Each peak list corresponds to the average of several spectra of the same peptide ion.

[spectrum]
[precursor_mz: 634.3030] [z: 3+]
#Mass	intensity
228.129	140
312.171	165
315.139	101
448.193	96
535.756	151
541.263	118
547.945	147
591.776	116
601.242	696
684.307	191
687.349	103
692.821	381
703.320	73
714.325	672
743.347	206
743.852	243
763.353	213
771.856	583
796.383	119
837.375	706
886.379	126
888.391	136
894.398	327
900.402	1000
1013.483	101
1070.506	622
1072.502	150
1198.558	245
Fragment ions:
y2 +HR	312.171
y4 +C[+57.0215]E	601.242
y5 +L	714.325
y6 +W	900.402
y7 +I	1013.483
y8 +G	1070.506
y8^2+	535.756
y9 +Q	1198.558
y10^2+ +W	692.821
y11^2+ +T	743.347
y12^2+ +G	771.856
y13^2+ +M	837.375
y14^2+ +N	894.398
b2 +LN	228.129
b8	888.391
y10-NH3^2+	684.307
int WQ	315.139
y11^2+ 13C	743.852
Candidates:
1) LNMGTWQGIWLC[+57.0215]EHR | 99%
PTMs: carbamidomethylation on C12
Intensity explained: 84%

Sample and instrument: Sample origin: Zea mays. Ions fragmented via CID.